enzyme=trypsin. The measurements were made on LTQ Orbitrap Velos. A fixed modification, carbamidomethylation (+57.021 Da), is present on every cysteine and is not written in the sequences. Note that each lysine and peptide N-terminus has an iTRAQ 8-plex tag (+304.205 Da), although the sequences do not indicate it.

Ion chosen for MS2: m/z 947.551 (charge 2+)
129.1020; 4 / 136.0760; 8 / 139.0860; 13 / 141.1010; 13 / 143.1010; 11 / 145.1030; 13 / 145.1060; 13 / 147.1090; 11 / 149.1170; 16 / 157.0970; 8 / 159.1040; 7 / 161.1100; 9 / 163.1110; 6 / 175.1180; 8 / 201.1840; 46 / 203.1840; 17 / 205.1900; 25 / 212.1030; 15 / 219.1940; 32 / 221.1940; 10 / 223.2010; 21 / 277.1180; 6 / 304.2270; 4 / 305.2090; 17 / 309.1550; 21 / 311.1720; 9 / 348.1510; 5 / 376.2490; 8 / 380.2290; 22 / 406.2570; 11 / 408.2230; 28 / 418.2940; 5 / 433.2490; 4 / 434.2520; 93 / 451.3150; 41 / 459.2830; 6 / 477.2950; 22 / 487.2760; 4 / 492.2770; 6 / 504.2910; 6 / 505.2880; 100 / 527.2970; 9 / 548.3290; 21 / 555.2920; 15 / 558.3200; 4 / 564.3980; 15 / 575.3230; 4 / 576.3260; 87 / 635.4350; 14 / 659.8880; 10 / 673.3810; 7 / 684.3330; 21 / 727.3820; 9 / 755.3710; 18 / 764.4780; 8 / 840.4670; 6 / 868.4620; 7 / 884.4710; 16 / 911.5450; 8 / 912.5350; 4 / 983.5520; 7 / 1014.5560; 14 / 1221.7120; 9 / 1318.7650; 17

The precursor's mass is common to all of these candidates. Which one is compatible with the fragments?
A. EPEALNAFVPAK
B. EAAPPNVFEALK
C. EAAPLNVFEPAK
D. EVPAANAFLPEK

The answer is B, EAAPPNVFEALK. Ion types: b and y; matched: 2 for A, 13 for B, 8 for C and 2 for D.

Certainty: 99%
Fragment matches:
internal-PN: 212.1030
internal-FE: 277.1180
whole tag: 305.2090
internal-PPN: 309.1550
internal-PNV: 311.1720
internal-FEA: 348.1510
a1: 406.2570
internal-PPNV: 408.2230
b1: 434.2520
y1: 451.3150
a2: 477.2950
b2-H2O: 487.2760
b2: 505.2880
a3: 548.3290
internal-PPNVF: 555.2920
b3-H2O: 558.3200
y2: 564.3980
b3: 576.3260
y3: 635.4350
y9++: 659.8880
b4: 673.3810
internal-PPNVFE: 684.3330
y4: 764.4780
b6: 884.4710
y5: 911.5450
y8: 1221.7120
y9: 1318.7650